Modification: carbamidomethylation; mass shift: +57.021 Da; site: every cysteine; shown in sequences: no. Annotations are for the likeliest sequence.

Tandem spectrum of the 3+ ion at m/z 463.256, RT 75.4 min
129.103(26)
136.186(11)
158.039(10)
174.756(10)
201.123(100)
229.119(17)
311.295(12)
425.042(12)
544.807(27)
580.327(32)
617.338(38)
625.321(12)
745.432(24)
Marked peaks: y7 617.338, y8 +K 745.432, y11++ +TEL 544.807, y12++ +A 580.327, b2 +DL 229.119, b6-H2O 625.321, a2 201.123
Interpretation: DLATELKSAAAARA
Conf.: fairly high
Next best: n/a
Calculated mass: 1386.7467 Da
Share of listed intensity explained: 76%
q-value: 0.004
From protein: Myosin heavy chain, non-muscle isoform X1 (LOC113492215, A0A7E5VAS2)
Location: 1232-1245
Taxon: Trichoplusia ni

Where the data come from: Organism(s): Trichoplusia ni. The sample: strain: High Five cells; material: purified recombinant human UBR4/KCMF1/CALM1 complex with copurified insect proteins; extract: HisTrap affinity and size-exclusion purification. The enzyme used for digestion was Asp-N. Instrument and fragmentation method: Orbitrap Exploris 480, HCD.